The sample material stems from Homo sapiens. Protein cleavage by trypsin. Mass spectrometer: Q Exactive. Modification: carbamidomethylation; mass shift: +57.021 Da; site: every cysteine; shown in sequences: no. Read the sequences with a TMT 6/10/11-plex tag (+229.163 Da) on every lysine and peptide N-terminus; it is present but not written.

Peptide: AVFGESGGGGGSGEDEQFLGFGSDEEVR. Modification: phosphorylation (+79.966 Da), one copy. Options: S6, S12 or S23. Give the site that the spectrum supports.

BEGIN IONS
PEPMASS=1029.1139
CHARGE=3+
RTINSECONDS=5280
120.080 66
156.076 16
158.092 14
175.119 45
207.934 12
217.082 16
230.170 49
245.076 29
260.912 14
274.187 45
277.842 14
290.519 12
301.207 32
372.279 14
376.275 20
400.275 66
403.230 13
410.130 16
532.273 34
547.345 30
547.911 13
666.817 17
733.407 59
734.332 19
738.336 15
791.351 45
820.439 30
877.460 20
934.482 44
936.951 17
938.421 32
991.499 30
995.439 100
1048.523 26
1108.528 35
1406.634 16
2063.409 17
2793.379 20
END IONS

AVFGESGGGGGS[Phospho]GEDEQFLGFGSDEEVR, modified at S12. Putting the modification on S12 matches b6 at 820.439, b8 at 934.482 and b9 at 991.499; putting it on S6 does not. ion(s): y7 at 791.351, y9 at 995.439 and y10 at 1108.528 | fits: S12 | does not fit: S23.

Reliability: 99%
Fragment annotation: 120.080: imm(F) | 158.092: y1-NH3 | 175.119: y1 | 217.082: ES internal | 230.170: tag ion | 245.076: ED internal | 274.187: y2 | 301.207: b1 | 372.279: a2 | 400.275: b2 | 403.230: y3 | 532.273: y4 | 547.345: b3 | 733.407: b5 | 734.332: y6 | 791.351: y7 | 820.439: b6 | 877.460: b7 | 934.482: b8 | 938.421: y8 | 991.499: b9 | 995.439: y9 | 1048.523: b10 | 1108.528: y10